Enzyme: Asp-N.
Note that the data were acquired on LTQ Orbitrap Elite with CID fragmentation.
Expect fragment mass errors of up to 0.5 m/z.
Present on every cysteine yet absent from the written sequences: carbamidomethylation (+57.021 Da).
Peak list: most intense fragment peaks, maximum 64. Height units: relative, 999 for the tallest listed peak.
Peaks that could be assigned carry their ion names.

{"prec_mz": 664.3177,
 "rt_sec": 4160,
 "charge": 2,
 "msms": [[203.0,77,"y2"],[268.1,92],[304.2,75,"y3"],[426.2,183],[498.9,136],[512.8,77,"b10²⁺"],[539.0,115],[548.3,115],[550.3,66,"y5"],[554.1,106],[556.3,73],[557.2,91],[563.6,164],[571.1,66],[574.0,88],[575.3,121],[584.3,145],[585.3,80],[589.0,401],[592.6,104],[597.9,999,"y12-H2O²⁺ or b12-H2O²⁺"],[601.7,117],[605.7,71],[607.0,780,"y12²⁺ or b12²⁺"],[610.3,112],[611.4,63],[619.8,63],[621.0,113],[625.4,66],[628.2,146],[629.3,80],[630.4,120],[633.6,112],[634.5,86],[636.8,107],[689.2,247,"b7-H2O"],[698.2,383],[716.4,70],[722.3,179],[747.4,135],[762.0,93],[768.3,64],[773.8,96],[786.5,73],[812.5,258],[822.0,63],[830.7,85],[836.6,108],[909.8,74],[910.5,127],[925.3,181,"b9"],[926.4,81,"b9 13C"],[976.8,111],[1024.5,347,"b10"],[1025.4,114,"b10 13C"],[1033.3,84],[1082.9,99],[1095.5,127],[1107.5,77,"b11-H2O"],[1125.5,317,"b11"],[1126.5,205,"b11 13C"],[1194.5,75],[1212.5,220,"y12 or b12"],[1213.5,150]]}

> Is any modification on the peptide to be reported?
Nope.

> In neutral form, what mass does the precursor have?
Result 1326.621 Da; calc: (m/z − 1.00728) × 2.

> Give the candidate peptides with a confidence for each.
DANPATHAFVTSP (85%); or ADNPATHAFVTSP (15%)

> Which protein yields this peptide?
Aconitate hydratase, mitochondrial (SPAC24C9.06c, O13966), residues 488 to 500.